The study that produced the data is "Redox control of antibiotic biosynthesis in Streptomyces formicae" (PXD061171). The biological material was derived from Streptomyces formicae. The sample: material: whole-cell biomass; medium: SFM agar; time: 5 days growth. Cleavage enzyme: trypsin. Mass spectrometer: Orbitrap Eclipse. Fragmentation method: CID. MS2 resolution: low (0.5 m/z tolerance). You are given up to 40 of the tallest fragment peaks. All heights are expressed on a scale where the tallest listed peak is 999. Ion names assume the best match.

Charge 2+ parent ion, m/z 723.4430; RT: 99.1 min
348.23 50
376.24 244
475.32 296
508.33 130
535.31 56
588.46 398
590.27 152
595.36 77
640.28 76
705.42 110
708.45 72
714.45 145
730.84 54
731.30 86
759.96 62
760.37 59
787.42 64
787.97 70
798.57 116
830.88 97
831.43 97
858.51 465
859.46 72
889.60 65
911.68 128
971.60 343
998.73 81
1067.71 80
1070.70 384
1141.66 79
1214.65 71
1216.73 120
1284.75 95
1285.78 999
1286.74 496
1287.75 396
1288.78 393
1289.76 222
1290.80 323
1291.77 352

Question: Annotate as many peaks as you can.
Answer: y(4) = 535.31, y(7) = 858.51, y(8) = 971.60, y(9) = 1070.70, b(1) = 376.24, b(2) = 475.32, b(3) = 588.46, b(5) = 798.57, b(6) = 911.68, b(7) = 998.73, b(8)-H2O = 1067.71, a(1) = 348.23, parent-H2O++ = 714.45, y(7) isotope = 859.46

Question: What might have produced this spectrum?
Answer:
- (+304.21)-AVLPLLSSWR [secure, 99%]